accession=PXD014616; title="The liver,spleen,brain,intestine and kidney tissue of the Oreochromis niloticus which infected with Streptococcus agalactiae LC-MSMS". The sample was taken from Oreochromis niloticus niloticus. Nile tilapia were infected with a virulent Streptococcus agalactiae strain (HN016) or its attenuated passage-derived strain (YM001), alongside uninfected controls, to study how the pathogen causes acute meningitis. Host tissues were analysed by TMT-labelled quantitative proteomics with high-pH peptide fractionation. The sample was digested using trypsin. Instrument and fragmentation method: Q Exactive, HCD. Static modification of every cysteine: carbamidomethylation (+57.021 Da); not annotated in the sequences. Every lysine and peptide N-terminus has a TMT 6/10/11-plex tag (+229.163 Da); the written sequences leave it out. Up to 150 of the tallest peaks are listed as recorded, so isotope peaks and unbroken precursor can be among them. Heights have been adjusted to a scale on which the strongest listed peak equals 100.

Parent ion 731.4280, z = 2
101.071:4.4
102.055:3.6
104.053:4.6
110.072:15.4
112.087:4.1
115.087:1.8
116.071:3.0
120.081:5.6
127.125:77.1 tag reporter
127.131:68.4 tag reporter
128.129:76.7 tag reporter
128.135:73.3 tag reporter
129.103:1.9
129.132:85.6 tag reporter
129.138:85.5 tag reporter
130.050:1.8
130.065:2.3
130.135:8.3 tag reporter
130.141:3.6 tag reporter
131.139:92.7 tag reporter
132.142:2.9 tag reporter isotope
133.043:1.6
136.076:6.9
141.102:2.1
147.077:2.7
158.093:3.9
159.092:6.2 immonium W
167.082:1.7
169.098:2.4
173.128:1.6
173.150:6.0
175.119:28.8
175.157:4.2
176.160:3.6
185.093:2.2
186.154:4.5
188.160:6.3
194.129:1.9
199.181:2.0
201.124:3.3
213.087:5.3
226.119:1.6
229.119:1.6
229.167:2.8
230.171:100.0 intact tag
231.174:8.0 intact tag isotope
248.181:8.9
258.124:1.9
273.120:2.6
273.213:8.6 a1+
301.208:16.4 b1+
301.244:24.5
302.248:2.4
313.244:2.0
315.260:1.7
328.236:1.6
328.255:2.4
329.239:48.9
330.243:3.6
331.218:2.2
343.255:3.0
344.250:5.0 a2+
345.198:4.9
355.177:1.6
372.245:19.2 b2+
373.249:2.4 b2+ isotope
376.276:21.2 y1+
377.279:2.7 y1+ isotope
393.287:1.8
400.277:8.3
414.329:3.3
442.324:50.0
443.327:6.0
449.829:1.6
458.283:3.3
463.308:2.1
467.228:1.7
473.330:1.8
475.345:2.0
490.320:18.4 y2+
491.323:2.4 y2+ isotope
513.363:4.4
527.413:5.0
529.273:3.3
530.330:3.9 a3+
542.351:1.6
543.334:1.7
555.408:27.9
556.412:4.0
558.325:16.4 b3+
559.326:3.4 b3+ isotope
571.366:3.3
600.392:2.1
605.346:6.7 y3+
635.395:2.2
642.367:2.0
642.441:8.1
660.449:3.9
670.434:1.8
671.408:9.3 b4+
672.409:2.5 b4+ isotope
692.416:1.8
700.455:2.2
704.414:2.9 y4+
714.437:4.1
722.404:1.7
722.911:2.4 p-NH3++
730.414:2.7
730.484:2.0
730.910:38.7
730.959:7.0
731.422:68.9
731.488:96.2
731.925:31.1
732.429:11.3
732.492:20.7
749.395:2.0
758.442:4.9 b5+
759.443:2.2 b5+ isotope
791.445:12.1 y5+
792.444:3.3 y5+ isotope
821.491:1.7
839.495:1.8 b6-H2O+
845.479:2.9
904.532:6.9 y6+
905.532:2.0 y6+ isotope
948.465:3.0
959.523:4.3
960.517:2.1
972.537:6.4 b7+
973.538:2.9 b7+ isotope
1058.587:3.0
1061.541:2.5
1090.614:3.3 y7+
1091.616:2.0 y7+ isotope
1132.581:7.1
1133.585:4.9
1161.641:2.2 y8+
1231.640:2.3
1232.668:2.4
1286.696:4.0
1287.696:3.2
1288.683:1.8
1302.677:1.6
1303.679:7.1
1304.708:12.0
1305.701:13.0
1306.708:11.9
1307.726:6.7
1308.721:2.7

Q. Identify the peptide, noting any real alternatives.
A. {"AAWISVN[Deamidated]NK": "99%"}

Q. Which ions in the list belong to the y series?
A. y1, y2, y3, y4, y5, y6, y7 and y8.

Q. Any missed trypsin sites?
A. No missed cleavages.

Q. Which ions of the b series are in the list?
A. b1, b2, b3, b4, b5 and b7.